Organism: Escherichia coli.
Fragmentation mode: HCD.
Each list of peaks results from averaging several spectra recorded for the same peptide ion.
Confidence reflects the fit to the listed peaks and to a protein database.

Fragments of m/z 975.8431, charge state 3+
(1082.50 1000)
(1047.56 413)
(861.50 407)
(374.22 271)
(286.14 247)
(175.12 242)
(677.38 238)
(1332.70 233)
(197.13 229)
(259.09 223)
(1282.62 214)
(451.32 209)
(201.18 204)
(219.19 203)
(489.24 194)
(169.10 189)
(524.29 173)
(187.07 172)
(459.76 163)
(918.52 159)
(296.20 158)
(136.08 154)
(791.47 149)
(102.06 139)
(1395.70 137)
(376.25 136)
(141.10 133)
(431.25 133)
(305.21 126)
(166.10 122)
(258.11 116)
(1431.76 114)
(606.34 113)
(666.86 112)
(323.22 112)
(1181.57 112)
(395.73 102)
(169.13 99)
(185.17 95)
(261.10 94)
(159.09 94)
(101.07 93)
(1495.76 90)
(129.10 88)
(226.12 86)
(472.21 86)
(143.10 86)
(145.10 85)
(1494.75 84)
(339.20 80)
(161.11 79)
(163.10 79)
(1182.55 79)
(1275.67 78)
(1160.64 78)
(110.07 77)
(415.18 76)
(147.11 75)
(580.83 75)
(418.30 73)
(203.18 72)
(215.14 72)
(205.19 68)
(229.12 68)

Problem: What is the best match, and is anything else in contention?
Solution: [iTRAQ8plex]-ATEALAGELDGVVITVPAYFDDAQR
Est. probability: 99%

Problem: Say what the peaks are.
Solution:
| m/z | ion |
|---|---|
| 175.12 | y1+ +R |
| 374.22 | y3+ +AQ |
| 489.24 | y4+ +D |
| 1082.50 | y9+ |
| 1181.57 | y10+ +V |
| 1282.62 | y11+ +T |
| 1395.70 | y12+ +I |
| 1494.75 | y13+ +V |
| 376.25 | b1+ +[iTRAQ8plex]-A |
| 606.34 | b3+ +TE |
| 677.38 | b4+ +A |
| 861.50 | b6+ +LA |
| 918.52 | b7+ +G |
| 1047.56 | b8+ +E |
| 1160.64 | b9+ +L |
| 1275.67 | b10+ +D |
| 1332.70 | b11+ +G |
| 1431.76 | b12+ +V |
| 472.21 | y4-NH3+ |
| 141.10 | int. PA-CO |
| 169.10 | int. PA |
| 169.13 | int. VP-CO |
| 187.07 | int. GE |
| 197.13 | int. VP |
| 215.14 | int. IT |
| 229.12 | int. LD |
| 258.11 | int. AGE |
| 286.14 | int. LDG |
| 415.18 | int. GELD |
| 101.07 | Q immonium |
| 102.06 | E immonium |
| 136.08 | Y immonium |
| 305.21 | whole tag |
| 1182.55 | y10+ isotope |
| 1495.76 | y13+ isotope |

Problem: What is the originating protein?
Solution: Chaperone protein HscA (hscA, P0A6Z1), residues 141 to 165.

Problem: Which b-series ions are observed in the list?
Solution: b1, b3, b4, b6, b7, b8, b9, b10, b11 and b12.

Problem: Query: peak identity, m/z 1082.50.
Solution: The identity of the m/z 1082.50 peak is y9+: the last 9 residues (PAYFDDAQR), charge 1+.

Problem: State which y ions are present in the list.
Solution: y1, y3, y4, y9, y10, y11, y12 and y13.